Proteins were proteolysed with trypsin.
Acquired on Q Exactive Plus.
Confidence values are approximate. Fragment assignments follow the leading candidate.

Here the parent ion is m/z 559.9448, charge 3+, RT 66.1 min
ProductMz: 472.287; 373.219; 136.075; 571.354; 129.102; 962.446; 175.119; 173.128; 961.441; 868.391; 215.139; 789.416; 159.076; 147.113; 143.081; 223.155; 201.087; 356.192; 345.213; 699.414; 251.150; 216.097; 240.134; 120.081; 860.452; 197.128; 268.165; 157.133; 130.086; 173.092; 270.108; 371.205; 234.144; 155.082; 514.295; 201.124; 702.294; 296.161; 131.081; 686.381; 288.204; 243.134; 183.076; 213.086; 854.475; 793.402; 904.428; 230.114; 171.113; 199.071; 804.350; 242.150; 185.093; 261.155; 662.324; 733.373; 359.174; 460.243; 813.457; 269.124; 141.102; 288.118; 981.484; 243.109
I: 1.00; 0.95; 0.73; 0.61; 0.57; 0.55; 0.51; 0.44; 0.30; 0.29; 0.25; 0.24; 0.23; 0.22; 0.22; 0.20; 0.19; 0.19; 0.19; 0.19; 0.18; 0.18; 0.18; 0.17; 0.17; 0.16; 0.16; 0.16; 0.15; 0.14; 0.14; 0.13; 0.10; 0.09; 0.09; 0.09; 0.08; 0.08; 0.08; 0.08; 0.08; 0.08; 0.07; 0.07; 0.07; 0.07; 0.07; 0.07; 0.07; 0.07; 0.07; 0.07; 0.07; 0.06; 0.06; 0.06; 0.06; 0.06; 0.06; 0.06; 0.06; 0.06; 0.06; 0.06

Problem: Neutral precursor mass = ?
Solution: 1676.813 Da, from (m/z − 1.00728) × 3.

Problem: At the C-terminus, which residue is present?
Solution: Arginine, written R.

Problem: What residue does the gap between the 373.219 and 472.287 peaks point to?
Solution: Subtraction gives 99.068, which matches the residue mass of valine (V) (99.068).

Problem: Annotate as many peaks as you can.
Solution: 472.287 = y(4) | 373.219 = y(3) | 136.075 = imm(Y) | 571.354 = y(5) | 175.119 = y(1) | 143.081 = b(2) | 356.192 = y(3)-NH3 | 699.414 = y(6) | 230.114 = b(3) | 813.457 = y(7)

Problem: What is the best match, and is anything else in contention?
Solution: AASQSAADYNQVVPTR - very high, 99%